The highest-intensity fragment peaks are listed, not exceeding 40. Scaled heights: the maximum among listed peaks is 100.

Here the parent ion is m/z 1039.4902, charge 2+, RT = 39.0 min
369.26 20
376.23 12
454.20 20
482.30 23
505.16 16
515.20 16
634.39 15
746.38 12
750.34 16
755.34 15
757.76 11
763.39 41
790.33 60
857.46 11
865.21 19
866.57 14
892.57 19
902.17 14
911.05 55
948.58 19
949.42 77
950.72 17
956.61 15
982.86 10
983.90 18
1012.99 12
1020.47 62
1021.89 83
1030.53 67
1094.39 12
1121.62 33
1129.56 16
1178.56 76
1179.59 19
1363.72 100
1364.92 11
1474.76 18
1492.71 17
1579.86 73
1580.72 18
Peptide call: QEAGISEGQGTAGEEEEK[+229.1629]
Match probability: 99%
Monoisotopic mass: 2076.9650 Da | Intensity explained: 76% | Bond coverage: 13 of 17 | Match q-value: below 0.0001 | Protein: Density-regulated protein (DENR, O43583) | Position in protein: 76-93 | Species: Homo sapiens | Order not fixed by the main ion series: Q1-E2, A3-I5, G8-Q9
Assignments: y11 at 1363.72 | y6 at 949.42 | y9 at 1178.56 | y13 at 1579.86 | precursor-H2O++ at 1030.53 | y7 at 1020.47 | y13++ at 790.33 | y16++ at 911.05 | y4 at 763.39 | y8 at 1121.62 | b5-NH3 at 482.30 | b4-NH3 at 369.26 | y9 isotope at 1179.59 | y5 at 892.57 | y13 isotope at 1580.72 | y12-H2O at 1474.76 | y12 at 1492.71 | b12 at 1129.56 | y2 at 505.16 | b8-NH3 at 755.34 | y3 at 634.39 | y15-H2O++ at 866.57 | y16-H2O++ at 902.17 | y1 at 376.23 | y4-NH3 at 746.38

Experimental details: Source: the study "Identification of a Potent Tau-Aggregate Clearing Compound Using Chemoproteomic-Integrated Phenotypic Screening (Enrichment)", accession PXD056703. Origin (species): Homo sapiens. Recorded for this sample: strain: SH-SY5Y; material: cell lysate; extract: streptavidin enrichment of probe-labelled proteins. Proteins were cut into peptides with trypsin. Acquisition details: instrument Orbitrap Fusion Lumos, fragmentation CID. MS2 resolution: low (0.5 m/z tolerance).